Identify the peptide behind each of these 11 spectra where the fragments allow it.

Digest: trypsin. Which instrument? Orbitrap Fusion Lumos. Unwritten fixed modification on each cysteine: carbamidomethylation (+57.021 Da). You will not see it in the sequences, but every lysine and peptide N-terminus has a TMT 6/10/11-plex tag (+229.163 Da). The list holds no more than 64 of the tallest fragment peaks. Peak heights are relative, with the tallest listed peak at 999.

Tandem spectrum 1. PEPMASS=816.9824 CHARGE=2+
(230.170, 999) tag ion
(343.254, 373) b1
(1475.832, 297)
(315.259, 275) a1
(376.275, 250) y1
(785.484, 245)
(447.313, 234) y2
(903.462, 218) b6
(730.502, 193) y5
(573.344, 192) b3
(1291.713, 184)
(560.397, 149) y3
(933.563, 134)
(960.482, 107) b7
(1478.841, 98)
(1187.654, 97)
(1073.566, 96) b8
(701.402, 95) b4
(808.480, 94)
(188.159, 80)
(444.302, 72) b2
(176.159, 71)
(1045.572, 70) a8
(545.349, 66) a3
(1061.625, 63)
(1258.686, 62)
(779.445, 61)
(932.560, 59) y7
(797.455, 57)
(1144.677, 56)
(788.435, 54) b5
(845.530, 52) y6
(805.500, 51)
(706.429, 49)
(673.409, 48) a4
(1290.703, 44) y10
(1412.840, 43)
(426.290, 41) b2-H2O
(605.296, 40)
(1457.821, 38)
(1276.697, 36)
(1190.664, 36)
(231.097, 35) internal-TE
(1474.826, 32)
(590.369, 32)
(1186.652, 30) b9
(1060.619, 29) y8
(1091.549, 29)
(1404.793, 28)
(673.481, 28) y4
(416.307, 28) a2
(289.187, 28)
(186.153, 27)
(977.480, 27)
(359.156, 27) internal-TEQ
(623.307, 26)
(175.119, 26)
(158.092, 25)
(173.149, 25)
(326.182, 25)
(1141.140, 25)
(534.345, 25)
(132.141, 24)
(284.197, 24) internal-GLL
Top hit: ITEQSDGLLAK - 99%

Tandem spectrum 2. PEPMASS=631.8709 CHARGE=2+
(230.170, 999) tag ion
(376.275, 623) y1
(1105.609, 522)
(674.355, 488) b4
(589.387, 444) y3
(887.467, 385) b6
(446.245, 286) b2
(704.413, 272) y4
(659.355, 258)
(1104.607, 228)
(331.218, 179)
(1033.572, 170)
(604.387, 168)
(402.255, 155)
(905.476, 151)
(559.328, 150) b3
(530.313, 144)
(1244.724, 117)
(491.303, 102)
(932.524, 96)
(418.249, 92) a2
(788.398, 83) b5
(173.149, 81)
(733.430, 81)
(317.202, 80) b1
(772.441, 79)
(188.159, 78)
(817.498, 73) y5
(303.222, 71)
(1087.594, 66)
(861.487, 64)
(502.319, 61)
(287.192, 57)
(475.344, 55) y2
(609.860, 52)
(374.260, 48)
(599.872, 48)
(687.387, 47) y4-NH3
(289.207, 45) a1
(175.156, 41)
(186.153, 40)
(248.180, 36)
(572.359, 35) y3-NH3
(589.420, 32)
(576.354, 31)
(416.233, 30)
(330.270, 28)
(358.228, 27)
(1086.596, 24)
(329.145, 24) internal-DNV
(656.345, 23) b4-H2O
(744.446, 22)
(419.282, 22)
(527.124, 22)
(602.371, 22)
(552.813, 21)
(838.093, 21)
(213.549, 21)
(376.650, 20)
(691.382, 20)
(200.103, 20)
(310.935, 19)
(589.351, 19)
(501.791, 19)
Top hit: SEIDNVK - 85%

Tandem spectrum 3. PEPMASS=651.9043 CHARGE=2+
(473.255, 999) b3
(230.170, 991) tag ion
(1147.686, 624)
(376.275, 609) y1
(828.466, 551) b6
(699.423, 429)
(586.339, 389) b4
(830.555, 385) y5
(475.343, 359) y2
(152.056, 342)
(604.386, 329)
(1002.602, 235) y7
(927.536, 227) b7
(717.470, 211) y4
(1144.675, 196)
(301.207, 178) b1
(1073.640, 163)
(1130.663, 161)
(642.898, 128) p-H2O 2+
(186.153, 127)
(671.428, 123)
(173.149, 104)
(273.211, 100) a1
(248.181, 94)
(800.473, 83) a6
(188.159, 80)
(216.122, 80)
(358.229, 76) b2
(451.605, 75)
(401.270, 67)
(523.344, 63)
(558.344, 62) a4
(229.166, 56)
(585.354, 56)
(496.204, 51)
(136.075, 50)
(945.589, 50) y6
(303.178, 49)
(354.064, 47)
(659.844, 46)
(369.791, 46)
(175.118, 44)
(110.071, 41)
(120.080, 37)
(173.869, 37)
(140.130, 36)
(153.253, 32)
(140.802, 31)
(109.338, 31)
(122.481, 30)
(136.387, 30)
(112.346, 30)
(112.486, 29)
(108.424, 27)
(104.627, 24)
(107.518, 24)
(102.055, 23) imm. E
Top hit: AGDLELVK - 30%; alternatively AGDELLVK - 10%
Two adjacent residues could be the other way round.

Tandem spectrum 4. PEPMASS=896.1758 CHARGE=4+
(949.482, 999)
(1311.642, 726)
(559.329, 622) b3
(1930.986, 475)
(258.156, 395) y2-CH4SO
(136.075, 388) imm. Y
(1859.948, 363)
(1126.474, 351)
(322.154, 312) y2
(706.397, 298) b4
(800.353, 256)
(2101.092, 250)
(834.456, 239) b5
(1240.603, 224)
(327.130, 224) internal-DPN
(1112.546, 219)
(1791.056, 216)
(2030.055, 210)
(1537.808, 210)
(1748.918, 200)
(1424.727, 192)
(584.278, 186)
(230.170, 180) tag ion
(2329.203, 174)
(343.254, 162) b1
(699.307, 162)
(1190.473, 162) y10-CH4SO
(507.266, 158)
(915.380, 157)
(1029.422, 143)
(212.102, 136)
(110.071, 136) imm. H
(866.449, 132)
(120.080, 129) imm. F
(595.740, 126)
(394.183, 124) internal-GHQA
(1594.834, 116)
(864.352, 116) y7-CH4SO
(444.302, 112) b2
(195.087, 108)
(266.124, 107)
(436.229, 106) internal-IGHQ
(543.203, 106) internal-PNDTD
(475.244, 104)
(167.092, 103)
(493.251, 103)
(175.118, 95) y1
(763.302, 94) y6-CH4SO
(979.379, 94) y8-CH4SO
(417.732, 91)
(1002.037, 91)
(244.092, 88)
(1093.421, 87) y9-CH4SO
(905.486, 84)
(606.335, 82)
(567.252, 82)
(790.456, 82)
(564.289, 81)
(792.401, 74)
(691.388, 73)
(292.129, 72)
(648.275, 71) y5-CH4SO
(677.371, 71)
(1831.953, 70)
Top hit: ITDFQNYQAIIGHQAVALDPNDTDQM[Oxidation]DM[Oxidation]R - 90%

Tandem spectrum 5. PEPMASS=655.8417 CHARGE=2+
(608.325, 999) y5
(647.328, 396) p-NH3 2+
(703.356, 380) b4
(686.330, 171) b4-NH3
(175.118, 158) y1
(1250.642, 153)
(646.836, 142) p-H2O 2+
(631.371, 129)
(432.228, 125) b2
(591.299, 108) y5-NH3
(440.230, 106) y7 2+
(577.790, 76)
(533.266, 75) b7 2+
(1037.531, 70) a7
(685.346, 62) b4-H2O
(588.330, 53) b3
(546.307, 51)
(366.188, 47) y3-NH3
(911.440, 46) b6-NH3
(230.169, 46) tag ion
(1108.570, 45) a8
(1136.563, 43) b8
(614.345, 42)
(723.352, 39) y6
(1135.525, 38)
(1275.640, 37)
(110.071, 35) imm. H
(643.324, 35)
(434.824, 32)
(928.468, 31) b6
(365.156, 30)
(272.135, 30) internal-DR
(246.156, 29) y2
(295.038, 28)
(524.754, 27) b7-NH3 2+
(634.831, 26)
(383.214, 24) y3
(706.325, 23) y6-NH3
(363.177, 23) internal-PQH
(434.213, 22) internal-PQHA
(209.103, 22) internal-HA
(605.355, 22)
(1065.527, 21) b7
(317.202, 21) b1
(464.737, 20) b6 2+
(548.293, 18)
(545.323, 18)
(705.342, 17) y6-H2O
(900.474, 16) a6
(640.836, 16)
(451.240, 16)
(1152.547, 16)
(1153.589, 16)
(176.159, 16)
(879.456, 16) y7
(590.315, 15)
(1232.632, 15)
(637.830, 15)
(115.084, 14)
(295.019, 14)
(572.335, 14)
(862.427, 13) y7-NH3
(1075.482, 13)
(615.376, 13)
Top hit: SDRDPQHAR - 99%

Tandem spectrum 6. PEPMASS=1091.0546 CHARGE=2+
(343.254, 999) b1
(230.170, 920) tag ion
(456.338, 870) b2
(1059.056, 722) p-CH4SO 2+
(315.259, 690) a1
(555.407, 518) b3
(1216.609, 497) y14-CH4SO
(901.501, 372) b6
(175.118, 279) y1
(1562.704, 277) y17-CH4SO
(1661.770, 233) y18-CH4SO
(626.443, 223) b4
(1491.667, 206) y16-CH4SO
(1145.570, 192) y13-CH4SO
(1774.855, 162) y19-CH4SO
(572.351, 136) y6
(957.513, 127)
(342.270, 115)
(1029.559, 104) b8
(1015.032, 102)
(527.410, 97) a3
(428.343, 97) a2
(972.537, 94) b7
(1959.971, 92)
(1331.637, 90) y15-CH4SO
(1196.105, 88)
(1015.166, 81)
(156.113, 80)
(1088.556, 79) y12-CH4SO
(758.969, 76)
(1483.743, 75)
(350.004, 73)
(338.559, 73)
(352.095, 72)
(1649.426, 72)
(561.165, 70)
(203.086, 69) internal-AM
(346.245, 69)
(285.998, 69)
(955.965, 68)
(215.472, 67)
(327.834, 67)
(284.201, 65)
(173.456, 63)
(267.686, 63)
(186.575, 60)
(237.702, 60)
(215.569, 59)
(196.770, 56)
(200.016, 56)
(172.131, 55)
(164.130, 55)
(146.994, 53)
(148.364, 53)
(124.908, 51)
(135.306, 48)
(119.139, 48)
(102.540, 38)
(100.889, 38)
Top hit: IIVACDAGM[Oxidation]GSSAMGAGVLR - 60%; alternatively IIVACDAGMGSSAM[Oxidation]GAGVLR - 30%
Positional isomers that this scan does not fully resolve.

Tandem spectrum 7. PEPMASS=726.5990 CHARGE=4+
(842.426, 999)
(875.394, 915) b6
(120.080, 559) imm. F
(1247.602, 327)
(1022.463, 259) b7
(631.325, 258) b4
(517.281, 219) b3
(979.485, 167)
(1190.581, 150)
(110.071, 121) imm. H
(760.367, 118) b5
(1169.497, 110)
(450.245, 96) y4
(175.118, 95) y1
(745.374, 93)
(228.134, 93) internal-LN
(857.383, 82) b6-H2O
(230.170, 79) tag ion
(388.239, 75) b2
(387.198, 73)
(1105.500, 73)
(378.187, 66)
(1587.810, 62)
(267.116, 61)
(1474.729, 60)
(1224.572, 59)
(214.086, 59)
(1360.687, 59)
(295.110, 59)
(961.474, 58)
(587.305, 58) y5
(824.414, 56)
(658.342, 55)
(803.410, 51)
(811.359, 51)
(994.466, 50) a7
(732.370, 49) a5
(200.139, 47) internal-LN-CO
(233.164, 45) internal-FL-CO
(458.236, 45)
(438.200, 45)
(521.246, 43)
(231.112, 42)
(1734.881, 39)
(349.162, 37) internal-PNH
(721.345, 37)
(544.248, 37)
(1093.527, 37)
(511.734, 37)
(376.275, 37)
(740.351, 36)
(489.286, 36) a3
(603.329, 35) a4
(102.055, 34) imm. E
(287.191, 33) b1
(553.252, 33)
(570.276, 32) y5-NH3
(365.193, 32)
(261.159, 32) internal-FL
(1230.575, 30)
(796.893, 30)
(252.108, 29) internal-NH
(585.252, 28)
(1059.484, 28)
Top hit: GTENEDFMFLNLGPNHPSSHGAFR - 90%

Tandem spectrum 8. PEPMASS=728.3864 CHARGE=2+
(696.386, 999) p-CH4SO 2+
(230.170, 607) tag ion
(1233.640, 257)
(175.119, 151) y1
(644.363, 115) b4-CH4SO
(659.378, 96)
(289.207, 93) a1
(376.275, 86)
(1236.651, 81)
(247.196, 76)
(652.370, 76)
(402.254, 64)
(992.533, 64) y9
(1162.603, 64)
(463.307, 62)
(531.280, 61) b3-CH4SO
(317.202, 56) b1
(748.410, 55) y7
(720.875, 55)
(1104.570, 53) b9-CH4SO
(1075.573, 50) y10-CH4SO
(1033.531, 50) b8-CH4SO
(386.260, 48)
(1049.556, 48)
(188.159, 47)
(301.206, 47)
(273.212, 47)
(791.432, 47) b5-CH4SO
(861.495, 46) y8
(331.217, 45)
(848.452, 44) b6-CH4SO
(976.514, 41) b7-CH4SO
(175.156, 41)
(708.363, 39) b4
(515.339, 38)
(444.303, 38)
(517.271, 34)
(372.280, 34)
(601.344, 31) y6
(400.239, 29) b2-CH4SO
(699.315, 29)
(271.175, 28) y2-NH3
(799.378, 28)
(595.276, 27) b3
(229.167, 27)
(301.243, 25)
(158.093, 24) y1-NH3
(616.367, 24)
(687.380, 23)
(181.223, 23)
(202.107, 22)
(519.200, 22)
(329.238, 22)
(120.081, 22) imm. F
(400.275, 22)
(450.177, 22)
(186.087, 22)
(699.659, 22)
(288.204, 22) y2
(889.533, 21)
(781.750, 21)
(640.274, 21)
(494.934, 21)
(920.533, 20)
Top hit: SM[Oxidation]MIFGQGAIR - 85%

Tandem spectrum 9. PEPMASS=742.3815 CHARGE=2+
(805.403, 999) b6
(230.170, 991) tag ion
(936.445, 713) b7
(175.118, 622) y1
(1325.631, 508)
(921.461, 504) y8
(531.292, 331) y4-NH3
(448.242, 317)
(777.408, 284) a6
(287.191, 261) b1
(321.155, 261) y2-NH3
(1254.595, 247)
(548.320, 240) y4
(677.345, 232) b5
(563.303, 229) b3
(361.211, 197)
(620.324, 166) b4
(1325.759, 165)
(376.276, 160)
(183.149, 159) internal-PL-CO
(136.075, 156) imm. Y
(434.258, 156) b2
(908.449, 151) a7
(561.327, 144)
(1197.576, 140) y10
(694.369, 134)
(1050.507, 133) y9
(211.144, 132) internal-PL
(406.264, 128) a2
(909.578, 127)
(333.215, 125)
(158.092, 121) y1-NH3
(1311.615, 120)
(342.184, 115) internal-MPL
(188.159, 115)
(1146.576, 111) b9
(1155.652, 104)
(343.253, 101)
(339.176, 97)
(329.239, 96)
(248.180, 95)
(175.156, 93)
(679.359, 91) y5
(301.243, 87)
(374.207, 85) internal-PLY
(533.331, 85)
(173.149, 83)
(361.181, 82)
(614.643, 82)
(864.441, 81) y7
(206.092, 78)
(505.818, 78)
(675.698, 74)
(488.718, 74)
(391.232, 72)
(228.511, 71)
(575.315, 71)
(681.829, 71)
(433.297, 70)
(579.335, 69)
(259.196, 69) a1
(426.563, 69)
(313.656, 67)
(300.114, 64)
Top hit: GFEGGQMPLYR - 99%

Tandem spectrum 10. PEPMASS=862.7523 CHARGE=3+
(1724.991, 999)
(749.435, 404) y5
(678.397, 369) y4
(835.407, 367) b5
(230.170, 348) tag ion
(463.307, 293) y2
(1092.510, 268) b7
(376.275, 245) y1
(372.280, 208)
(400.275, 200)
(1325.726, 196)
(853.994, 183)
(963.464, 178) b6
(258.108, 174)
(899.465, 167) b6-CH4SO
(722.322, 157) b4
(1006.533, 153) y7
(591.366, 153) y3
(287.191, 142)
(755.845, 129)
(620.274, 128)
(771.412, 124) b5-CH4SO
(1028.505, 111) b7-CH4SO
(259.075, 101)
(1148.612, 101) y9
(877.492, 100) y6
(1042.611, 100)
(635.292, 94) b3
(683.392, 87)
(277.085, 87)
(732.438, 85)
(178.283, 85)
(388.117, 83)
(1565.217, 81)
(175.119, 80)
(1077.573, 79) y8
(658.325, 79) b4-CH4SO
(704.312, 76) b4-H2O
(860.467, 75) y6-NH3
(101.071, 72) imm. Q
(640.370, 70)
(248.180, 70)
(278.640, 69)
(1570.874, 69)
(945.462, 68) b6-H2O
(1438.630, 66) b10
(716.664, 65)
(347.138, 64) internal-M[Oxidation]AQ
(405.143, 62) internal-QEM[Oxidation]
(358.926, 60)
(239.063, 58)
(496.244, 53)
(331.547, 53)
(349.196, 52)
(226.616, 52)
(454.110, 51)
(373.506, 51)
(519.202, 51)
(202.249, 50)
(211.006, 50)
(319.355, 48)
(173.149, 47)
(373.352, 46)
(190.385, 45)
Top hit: M[Oxidation]EESLQEM[Oxidation]AQAAEQASQSK - 99%

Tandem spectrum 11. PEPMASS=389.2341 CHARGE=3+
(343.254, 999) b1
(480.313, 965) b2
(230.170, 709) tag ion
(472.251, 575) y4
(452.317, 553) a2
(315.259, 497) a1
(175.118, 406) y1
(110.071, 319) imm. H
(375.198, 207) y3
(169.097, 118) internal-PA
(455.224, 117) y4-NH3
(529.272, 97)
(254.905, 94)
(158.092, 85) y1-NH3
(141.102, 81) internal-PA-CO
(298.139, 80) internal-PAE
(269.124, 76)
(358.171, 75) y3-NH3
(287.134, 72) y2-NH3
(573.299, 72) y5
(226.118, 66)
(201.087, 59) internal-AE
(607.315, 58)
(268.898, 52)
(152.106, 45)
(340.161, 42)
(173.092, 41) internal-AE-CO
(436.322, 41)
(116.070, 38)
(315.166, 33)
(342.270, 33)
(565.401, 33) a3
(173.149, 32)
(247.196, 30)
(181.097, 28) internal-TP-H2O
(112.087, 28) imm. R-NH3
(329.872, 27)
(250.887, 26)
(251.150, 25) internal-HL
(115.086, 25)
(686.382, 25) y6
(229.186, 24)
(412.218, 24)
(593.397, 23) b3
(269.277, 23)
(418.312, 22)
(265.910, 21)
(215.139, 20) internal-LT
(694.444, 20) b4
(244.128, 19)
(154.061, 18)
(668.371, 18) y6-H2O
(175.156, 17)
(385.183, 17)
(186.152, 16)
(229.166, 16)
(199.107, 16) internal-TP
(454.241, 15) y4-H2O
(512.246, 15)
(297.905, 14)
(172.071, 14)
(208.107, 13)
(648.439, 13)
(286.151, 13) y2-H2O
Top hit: IHLTPAER - 99%